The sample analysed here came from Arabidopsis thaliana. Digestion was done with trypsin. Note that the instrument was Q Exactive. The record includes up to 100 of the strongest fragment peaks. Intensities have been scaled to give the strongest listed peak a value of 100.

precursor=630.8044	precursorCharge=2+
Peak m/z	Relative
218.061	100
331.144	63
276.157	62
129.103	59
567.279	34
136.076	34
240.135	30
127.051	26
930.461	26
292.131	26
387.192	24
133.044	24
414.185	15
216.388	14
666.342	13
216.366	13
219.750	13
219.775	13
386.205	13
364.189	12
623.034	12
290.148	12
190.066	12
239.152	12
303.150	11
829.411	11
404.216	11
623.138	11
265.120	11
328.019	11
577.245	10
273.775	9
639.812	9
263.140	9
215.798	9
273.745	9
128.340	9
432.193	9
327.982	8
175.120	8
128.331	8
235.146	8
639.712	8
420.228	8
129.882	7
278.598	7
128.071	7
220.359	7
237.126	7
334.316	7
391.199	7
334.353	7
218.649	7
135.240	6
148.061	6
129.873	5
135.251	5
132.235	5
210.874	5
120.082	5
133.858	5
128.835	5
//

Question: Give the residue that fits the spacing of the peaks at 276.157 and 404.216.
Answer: Gap: 128.059 | Match: glutamine (Q) | Residue mass: 128.059

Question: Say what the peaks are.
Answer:
y1 +E 148.061
y2 +K 276.157
y3 +Q 404.216
y4 +Y 567.279
y5 +V 666.342
y6 +Y 829.411
y7 +T 930.461
b2 +C(+57.02)G 218.061
b3 +L 331.144
b4 +T 432.193
y3-H2O 386.205
y3-NH3 387.192
b4-H2O 414.185
b5-H2O 577.245
a1 133.044
a2 190.066
a3 303.150
int YV-CO 235.146
int TY-CO 237.126
int YV 263.140
int TY 265.120
int YQ 292.131
int TYV 364.189
int VYQ 391.199
int YQK 420.228
Imm-Y 136.076

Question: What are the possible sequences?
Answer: C(+57.02)GLTYVYQKE [99%]

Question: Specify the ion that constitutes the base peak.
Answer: The ion observed at m/z 218.061 is b2. It represents the first 2 residues (CG), charge 1+.